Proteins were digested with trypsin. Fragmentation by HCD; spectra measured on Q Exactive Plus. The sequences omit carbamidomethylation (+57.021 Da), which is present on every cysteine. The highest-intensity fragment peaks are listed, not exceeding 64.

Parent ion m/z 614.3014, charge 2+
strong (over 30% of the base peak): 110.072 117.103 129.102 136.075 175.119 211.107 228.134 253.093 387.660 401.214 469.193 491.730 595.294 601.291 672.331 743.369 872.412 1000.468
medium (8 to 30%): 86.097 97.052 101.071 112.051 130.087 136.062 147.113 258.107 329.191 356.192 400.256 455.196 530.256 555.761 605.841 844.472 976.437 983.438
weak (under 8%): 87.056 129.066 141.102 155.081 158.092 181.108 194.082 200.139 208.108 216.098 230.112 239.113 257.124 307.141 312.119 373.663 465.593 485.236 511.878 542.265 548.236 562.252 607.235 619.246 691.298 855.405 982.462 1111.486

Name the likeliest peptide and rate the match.
VQQEAAAEPER
Estimated probability: 99%

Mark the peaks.
175.119: y1+ +R
401.214: y3+ +PE
530.256: y4+ +E
601.291: y5+ +A
672.331: y6+ +A
743.369: y7+ +A
872.412: y8+ +E
1000.468: y9+ +Q
228.134: b2+ +VQ
356.192: b3+ +Q
485.236: b4+ +E
158.092: y1-NH3+
982.462: y9-H2O+
983.438: y9-NH3+
491.730: y9-H2O++
555.761: y10-H2O++
211.107: b2-NH3+
200.139: a2+
230.112: int QE-CO
257.124: int QQ
258.107: int QE
101.071: imm Q

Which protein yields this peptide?
Vacuolar protein sorting 46b (GL50803_0024947, A8BRZ0, Giardia intestinalis), residues 175 to 185.

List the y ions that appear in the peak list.
y1, y3, y4, y5, y6, y7, y8 and y9.

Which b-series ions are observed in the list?
b2, b3 and b4.

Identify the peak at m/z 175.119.
Ion y1+ is the peak at m/z 175.119: the last residue (R), charge 1+.